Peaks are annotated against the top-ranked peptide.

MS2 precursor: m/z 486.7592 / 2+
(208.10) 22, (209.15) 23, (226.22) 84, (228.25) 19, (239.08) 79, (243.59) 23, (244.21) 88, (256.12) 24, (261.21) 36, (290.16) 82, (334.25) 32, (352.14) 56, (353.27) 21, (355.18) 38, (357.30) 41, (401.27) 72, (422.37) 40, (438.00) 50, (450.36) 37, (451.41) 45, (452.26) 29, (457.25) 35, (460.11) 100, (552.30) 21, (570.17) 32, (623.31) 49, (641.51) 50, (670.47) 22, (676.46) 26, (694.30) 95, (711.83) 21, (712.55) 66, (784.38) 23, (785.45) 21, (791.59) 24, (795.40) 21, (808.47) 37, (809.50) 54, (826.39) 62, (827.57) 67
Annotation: 261.21 = y2, 401.27 = y7(2+), 457.25 = b3, 570.17 = b4, 641.51 = b5, 712.55 = b6, 826.39 = b7, 784.38 = y7-17, 552.30 = b4-18
Sequence: [Acetyl]-EREIAANK
Assignment confidence: low
Precursor neutral mass: 971.504 Da

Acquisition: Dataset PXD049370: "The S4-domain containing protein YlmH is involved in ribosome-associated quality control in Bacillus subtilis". Sample origin: Bacillus subtilis subsp. subtilis str. 168. Experimental condition: strain: 168; material: cells; medium: LB; extract: anti-FLAG affinity pull-down, in-gel tryptic digest. Digest: trypsin. The instrument was Q Exactive Plus. The fragment scans are low resolution (about ±0.5 m/z).